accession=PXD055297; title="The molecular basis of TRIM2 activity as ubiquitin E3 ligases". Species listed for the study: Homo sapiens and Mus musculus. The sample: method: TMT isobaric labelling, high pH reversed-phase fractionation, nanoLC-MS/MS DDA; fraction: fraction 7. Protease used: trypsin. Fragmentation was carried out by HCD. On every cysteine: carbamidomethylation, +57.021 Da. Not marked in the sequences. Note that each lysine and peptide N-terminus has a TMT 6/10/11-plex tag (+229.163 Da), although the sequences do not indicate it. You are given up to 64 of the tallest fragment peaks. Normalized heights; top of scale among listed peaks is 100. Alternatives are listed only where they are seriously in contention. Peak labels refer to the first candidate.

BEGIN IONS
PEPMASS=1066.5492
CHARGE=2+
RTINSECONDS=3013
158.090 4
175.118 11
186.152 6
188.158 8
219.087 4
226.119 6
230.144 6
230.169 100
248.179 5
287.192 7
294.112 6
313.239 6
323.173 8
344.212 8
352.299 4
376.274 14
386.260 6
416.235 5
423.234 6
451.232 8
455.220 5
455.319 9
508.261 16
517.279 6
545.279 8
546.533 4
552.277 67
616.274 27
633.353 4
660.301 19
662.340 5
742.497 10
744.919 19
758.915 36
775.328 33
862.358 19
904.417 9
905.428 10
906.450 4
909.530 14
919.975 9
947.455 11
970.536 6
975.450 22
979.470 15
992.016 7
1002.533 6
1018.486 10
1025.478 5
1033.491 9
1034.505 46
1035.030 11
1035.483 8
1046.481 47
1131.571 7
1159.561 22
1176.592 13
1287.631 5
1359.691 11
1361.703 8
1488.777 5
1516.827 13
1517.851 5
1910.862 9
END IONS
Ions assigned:
  230.17 cleaved tag
  287.19 b1
  416.24 b2
  517.28 a3
  545.28 b3
  616.27 y5
  660.30 b4
  758.92 b10(2+)
  775.33 b5
  862.36 b6
  947.46 a7
  975.45 b7
  992.02 b14(2+)
  1018.49 a8
  1046.48 b8
  1131.57 a9
  1159.56 b9
  1516.83 b10
Top candidate: GEEDDSLAIKP[+15.9949]PQQM, probability 40%; or GEEDDSLAIKPP[+15.9949]QQM, probability 40%; or GEEDDSLAIKPPQQM[+15.9949], probability 15%
Positional isomers that this scan does not fully resolve.
Neutral mass: 2131.084 Da